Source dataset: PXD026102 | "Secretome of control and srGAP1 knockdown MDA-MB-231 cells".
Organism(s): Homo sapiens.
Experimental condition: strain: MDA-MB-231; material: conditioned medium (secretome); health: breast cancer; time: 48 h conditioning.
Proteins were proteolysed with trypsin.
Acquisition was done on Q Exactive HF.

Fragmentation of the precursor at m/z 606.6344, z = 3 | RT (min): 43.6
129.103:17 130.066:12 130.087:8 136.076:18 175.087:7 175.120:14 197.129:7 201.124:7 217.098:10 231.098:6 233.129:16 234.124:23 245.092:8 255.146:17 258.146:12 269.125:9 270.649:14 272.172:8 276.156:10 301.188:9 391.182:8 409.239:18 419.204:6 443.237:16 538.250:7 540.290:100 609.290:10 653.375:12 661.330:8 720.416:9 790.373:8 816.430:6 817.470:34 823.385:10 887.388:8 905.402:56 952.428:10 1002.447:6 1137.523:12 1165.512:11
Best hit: FRDLEEDPYLPGNPR
Est. probability: 0.99
Mods: none
Calculated mass: 1816.8744 Da
Explained intensity: 56%
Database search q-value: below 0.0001
Protein: Iduronate 2-sulfatase (IDS, P22304)
Residues: 444-458
Species: Homo sapiens
Precursor neutral mass: 1816.881 Da
Order taken from the database: F1-D3, L4-E5, G12-N13
Peak labels: 175.12 (y1), 272.17 (y2), 443.24 (y4), 540.29 (y5), 270.65 (y5^2+), 653.38 (y6), 816.43 (y7), 419.20 (b3), 661.33 (b5), 790.37 (b6), 905.40 (b7), 1002.45 (b8), 1165.51 (b9), 255.15 (y2-NH3), 887.39 (b7-H2O), 1137.52 (a9), 269.13 (int(PGN)), 136.08 (imm Y)